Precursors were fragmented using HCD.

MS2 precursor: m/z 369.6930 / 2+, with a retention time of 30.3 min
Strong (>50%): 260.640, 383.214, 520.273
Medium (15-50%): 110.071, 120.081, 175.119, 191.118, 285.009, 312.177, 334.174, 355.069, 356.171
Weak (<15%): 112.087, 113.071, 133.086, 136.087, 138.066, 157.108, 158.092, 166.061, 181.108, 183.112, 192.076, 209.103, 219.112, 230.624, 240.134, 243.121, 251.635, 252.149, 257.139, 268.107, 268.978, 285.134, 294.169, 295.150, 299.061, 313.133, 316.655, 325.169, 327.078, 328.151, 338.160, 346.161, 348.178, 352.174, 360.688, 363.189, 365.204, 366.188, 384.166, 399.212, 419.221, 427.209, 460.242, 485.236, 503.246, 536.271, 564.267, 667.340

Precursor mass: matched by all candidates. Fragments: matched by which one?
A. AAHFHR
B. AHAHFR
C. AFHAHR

Select C (AFHAHR). Match counts for b and y ions: 6 for A, 5 for B and 11 for C.

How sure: 98%
Annotated peaks: 110.071 imm(H), 112.087 imm(R-NH3), 120.081 imm(F), 157.108 y1-H2O, 158.092 y1-NH3, 175.119 y1, 181.108 int. HA-CO, 191.118 a2, 209.103 int. HA, 219.112 b2, 257.139 int. FH-CO, 260.640 y4++, 285.134 int. FH, 294.169 y2-H2O, 295.150 y2-NH3, 312.177 y2, 334.174 y5++, 338.160 b3-H2O, 346.161 int. HAH, 356.171 b3, 360.688 precursor-H2O++, 365.204 y3-H2O, 366.188 y3-NH3, 383.214 y3, 399.212 a4, 427.209 b4, 503.246 y4-NH3, 520.273 y4, 536.271 a5, 564.267 b5, 667.340 y5